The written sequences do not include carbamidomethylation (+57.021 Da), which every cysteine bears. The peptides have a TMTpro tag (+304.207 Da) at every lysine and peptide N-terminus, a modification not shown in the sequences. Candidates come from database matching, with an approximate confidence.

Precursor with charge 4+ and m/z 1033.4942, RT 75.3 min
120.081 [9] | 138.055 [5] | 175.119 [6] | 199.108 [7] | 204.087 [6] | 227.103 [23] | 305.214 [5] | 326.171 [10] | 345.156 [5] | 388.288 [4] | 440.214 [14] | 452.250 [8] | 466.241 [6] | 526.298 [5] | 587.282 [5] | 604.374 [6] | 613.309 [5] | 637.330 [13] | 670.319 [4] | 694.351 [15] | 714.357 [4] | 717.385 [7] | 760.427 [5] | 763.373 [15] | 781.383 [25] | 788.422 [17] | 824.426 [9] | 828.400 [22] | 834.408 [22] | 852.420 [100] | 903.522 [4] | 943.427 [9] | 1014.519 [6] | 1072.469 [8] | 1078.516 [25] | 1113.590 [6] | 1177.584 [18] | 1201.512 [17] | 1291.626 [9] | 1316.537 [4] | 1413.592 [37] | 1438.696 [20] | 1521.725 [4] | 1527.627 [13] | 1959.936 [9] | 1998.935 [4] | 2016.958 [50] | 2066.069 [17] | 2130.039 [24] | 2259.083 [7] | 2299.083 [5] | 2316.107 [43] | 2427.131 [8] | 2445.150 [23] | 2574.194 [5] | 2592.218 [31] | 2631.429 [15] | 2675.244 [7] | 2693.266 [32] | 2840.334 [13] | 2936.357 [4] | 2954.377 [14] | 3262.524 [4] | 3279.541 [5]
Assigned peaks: 852.420 = b6, 2016.958 = y14, 2316.107 = y17, 1413.592 = y11, 2693.266 = y20, 2592.218 = y19, 781.383 = b5, 1078.516 = b8, 2130.039 = y15, 227.103 = internal PE, 2445.150 = y18, 834.408 = b6-18, 828.400 = y6, 1438.696 = b11, 1177.584 = b9, 1201.512 = y9, 788.422 = b6-64, 694.351 = b4, 763.373 = b5-18, 2954.377 = y22, 440.214 = internal PEVN, 2840.334 = y21, 637.330 = b3, 1527.627 = y12, 326.171 = internal PEV, 120.081 = Imm-F, 824.426 = a6, 1959.936 = y13, 1291.626 = b10, 943.427 = y7, 1072.469 = y8, 2427.131 = y18-18, 452.250 = b1, 2259.083 = y16, 2675.244 = y20-18, 199.108 = internal PE-28, 717.385 = b5-64, 175.119 = y1, 466.241 = y3, 1014.519 = b8-64, 1113.590 = b9-64, 604.374 = internal GKN, 587.282 = internal PEVNF, 613.309 = y4, 3279.541 = y25, 2574.194 = y19-18, 2299.083 = y17-17, 305.214 = whole tag, 714.357 = y5, 2936.357 = y22-18, 3262.524 = y25-17, 1998.935 = y14-18, 1316.537 = y10, 1521.725 = b12-18
Best candidate: M[+15.9949]GQGSAPEVNFTFEGEIGKNPDEEDNTFYQR - 99%
Modifications: oxidation on M1
Mass error: +0.4 ppm
Bonds covered: 27 of 30
Organism: Rattus norvegicus
Precursor neutral mass: 4129.948 Da
Residues the ladder does not order: G2-Q3, P7-E8, Y29-Q30

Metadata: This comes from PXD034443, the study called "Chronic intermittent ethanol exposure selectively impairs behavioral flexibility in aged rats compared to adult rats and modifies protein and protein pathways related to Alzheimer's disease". Sample from Rattus norvegicus. Cleavage enzyme: trypsin. Instrument used: Q Exactive HF.